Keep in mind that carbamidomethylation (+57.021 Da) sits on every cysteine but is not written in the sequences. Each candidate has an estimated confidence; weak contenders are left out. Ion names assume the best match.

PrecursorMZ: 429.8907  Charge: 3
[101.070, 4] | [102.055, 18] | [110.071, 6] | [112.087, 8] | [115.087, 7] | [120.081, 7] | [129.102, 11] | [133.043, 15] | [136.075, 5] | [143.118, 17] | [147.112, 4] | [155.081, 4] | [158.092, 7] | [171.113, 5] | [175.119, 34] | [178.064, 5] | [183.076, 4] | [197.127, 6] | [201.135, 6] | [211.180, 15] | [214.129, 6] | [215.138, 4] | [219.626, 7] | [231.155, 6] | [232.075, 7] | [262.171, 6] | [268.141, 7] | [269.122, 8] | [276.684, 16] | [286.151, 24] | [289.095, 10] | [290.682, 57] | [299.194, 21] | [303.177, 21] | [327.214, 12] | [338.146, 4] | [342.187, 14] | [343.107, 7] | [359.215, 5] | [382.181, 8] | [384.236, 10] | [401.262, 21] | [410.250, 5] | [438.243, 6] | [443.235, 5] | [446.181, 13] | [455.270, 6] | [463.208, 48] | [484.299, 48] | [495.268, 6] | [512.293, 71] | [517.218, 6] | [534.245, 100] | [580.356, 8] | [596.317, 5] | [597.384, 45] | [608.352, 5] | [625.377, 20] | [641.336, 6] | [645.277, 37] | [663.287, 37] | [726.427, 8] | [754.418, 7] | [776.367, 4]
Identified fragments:
ion	m/z
imm(Q)	101.070
imm(E)	102.055
imm(R-NH3)	112.087
imm(C(cam))	133.043
a_2+	143.118
y_1-NH3+	158.092
b_2+	171.113
y_1+	175.119
internal RG	214.129
internal AC	232.075
y_2-NH3+	286.151
internal CQ	289.095
y_2+	303.177
b_3+	327.214
internal RGQ	342.187
b_4+	384.236
y_3-NH3+	446.181
internal LRGQ	455.270
y_3+	463.208
a_5+	484.299
b_5-NH3+	495.268
b_5+	512.293
y_4-NH3+	517.218
y_4+	534.245
a_6+	597.384
b_6-NH3+	608.352
b_6+	625.377
y_5-H2O+	645.277
y_5+	663.287
a_7+	726.427
b_7+	754.418
y_6+	776.367
Call: GLRGQLEACQR (confident)
Chemical formula: C51H90N20O17S
Precursor mass error: -0.8 ppm
Share of listed intensity explained: 70%
Cleavages seen: 9 of 10

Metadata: The method of fragmentation was HCD. The sample consists of synthetic peptides.